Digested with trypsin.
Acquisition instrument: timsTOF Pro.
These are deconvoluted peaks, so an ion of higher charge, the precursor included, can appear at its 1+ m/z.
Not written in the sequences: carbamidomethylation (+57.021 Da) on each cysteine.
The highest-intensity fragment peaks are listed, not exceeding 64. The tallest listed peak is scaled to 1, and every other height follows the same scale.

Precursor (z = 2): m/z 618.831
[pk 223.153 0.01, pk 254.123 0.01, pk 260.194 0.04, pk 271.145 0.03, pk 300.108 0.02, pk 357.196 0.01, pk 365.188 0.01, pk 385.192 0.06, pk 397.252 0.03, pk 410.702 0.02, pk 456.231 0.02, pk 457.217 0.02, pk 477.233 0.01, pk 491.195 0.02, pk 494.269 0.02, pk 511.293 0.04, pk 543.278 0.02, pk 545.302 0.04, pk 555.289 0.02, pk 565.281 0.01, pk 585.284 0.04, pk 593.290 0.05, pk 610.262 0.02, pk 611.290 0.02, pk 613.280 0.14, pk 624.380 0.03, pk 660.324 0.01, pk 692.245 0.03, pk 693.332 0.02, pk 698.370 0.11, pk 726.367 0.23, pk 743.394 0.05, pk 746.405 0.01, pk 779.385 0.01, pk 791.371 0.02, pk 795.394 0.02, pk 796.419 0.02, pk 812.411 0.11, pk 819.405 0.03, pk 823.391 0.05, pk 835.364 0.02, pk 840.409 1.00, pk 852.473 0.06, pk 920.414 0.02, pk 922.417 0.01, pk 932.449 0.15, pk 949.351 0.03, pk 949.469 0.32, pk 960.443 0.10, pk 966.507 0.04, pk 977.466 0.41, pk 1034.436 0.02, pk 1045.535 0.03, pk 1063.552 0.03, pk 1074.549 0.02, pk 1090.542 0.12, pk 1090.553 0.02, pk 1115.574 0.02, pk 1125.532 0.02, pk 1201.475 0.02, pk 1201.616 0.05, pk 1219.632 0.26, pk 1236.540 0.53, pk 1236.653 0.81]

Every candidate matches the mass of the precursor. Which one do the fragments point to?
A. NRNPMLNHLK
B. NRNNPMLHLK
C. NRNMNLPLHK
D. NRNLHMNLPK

Answer: A

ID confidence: 99%
Fragment ions:
b_2-NH3 254.12
y_2 260.19
b_2 271.15
a_3 357.20
int LNH 365.19
b_3 385.19
y_3 397.25
y_4-NH3 494.27
y_4 511.29
a_5 585.28
b_5 613.28
y_5 624.38
a_6 698.37
b_6 726.37
a_7 812.41
b_7-NH3 823.39
b_7 840.41
y_7 852.47
y_8-NH3 949.47
b_8-NH3 960.44
y_8 966.51
b_8 977.47
b_9 1090.55
parent 1236.65